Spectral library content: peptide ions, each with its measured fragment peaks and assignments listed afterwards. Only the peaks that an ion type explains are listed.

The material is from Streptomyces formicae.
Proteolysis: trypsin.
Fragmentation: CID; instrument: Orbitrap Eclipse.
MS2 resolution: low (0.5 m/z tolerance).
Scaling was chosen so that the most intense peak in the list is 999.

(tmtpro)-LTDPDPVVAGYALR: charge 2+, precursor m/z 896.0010
1157.6[999] = y(11)
945.6[911] = y(9)
634.4[844] = b(3)
846.4[546] = b(5)
1158.6[221] = y(11) iso1
946.6[184] = y(9) iso1
1373.7[167] = y(13)
418.3[117] = b(1)
635.4[73] = b(3) iso1
847.4[55] = b(5) iso1
519.3[46] = b(2)
1272.7[39] = y(12)
1141.5[36] = b(8)
650.2[33] = y(6)
1616.7[28] = b(13)
633.4[24] = y(6)-17
1374.7[24] = y(13) iso1
Estimated confidence: secure

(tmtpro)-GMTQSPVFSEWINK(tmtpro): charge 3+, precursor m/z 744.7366
565.3[999] = y(2)
834.4[660] = b(12)^2
777.8[602] = b(11)^2
678.5[411] = y(3)
675.8[265] = b(10)-18^2
576.8[254] = b(8)^2
1368.6[253] = b(10)
451.3[241] = y(1)
809.4[213] = b(5)
1005.5[170] = b(7)
864.6[164] = y(4)
684.8[160] = b(10)^2
1152.6[151] = b(8)
722.4[125] = b(4)
503.2[125] = b(7)^2
548.3[113] = y(2)-17
679.4[97] = y(3) iso1
661.4[91] = y(3)-17
432.7[90] = y(4)^2
1006.5[85] = b(7) iso1
1369.7[85] = b(10) iso1
614.4[83] = y(7)^2
810.3[63] = b(5) iso1
620.3[59] = b(9)^2
712.3[55] = y(9)^2
1239.6[53] = b(9)
547.4[51] = y(2)-18
865.4[50] = y(4) iso1
847.5[46] = y(4)-17
891.5[46] = b(13)^2
1153.6[42] = b(8) iso1
723.6[37] = b(4) iso1
1080.5[35] = y(6)
611.3[34] = b(9)-18^2
662.4[32] = y(3)-17 iso1
Estimated confidence: secure